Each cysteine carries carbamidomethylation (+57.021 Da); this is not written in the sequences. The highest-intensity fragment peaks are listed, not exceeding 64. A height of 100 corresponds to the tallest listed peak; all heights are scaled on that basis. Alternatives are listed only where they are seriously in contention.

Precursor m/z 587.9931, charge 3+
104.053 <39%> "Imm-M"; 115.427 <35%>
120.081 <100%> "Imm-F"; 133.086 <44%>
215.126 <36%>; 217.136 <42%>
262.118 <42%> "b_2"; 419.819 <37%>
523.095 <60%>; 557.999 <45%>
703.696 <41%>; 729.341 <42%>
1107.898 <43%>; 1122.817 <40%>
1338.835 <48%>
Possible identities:
1) FNVLMLPTLMLVENK | 0.60
Precursor neutral mass: 1760.957 Da

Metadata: Sample species: Trypanosoma brucei. Sample details: material: cells; time: bloodstream form. Protease for the digest: trypsin. These spectra were measured on Q Exactive. Fragments with a clear isotope pattern were recalculated as singly charged ions.